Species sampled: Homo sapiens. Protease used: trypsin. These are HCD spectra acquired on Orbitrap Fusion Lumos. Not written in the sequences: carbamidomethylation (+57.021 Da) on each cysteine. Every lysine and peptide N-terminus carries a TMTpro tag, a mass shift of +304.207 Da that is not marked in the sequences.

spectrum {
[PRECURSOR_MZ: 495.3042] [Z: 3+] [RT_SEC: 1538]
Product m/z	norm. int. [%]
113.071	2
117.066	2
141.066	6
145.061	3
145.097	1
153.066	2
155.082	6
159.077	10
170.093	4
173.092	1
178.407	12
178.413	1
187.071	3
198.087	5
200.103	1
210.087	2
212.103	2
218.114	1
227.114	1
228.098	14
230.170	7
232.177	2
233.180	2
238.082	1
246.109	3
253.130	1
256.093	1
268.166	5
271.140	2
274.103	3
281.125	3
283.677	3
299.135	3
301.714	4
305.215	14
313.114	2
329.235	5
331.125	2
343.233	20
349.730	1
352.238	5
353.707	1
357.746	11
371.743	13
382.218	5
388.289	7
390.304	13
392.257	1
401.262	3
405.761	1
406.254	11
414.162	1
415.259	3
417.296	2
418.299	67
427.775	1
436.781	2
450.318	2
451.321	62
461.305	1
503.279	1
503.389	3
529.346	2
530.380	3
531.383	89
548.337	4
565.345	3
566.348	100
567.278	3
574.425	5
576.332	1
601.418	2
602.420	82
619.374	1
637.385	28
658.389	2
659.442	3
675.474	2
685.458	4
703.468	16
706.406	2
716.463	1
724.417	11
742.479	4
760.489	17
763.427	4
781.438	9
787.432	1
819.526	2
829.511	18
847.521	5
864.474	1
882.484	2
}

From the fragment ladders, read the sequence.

Precursor m/z 495.3042 at 3+ works out to 1482.891 Da neutral mass.

y ladder, starting at 19.018 for water plus a proton, read from the C-terminus:
y1 451.321: +432.303 = K(+304.21)
y2 566.348: +115.027 = D
y3 637.385: +71.037 = A
y4 724.417: +87.032 = S
y5 781.438: +57.021 = G
y6 882.484: +101.046 = T
What remains between the final y ion and the whole peptide (MH+)? 601.41 = residues left unassigned

In the b series, reading runs from the N-terminus and begins at a proton (1.007):
b1 418.299: +417.292 = L/I with the terminal +304.21
b2 531.383: +113.084 = L/I
b3 602.420: +71.037 = A
b4 703.468: +101.048 = T
b5 760.489: +57.021 = G
b6 847.521: +87.032 = S
MH+ less water exceeds the last b ion by 618.37, corresponding to tentatively K(+304.21) + W, order unknown

Peptide matched to the spectrum: ILATGSADK, computed mass 1482.890 Da. The ladders do not distinguish L from I.

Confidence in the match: very high
Annotation:
117.066,GS-CO internal
141.066,TG-H2O internal
145.061,GS internal
145.097,AT-CO internal
155.082,AT-H2O internal
159.077,TG internal
173.092,AT internal
187.071,AD internal
228.098,TGS-H2O internal
246.109,TGS internal
256.093,SAD-H2O internal
274.103,SAD internal
283.677,y2 2+
305.215,tag ion
331.125,GSAD internal
353.707,y4-H2O 2+
382.218,y5-H2O 2+
390.304,a1
418.299,b1
451.321,y1
503.389,a2
531.383,b2
548.337,y2-H2O
566.348,y2
574.425,a3
602.420,b3
619.374,y3-H2O
637.385,y3
675.474,a4
685.458,b4-H2O
703.468,b4
706.406,y4-H2O
724.417,y4
742.479,b5-H2O
760.489,b5
763.427,y5-H2O
781.438,y5
819.526,a6
829.511,b6-H2O
847.521,b6
864.474,y6-H2O
882.484,y6